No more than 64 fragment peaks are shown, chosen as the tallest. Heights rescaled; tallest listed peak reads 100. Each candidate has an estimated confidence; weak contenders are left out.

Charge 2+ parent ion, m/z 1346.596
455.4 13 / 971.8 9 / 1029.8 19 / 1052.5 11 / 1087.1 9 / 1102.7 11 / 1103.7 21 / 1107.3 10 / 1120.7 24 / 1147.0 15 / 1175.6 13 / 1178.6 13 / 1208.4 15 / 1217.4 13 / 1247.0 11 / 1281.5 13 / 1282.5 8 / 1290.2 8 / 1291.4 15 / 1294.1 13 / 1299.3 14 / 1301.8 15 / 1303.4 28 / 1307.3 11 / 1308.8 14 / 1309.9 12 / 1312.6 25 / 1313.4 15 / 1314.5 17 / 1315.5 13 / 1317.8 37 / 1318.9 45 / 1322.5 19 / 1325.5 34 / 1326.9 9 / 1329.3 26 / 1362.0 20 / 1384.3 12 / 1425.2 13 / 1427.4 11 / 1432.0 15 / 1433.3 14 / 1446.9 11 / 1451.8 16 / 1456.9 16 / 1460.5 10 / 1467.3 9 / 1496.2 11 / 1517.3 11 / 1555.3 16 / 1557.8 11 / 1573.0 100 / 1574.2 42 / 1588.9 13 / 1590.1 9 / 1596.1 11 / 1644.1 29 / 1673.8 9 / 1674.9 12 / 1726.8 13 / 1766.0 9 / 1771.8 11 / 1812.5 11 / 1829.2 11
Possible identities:
* MYQGGGGAAAGGAAPGGGAGFGGGSGGSDGPGPK: 0.90
Molecular formula: C111H166N36O41S; Monoisotopic mass: 2691.1732 Da; Share of listed intensity explained: 24%; Backbone bonds with an ion: 7 of 33; Protein: Uncharacterized protein (SELMODRAFT_125427, D8SUZ7); Position in protein: 614-647
Assignments: 455.4 is y5+; 1029.8 is y13+; 1362.0 is y17+; 1573.0 is y20+ +PGG; 1644.1 is y21+ +A; 1107.3 is y30++; 1281.5 is y33++ +YQG; 1120.7 is b14+; 1102.7 is b14-H2O+; 1103.7 is b14-NH3+

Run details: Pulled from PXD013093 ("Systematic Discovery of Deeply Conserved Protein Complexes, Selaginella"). Sample origin: Selaginella moellendorffii. Sample details: run type: fraction series; material: green tissue; extract: native protein extract, size exclusion chromatography; fraction: SEC fraction 20. Enzymatic digestion was performed using trypsin. The mass spectrometer used for acquisition was Orbitrap Fusion Lumos. Fragments were measured at unit resolution, so match them within 0.5 m/z.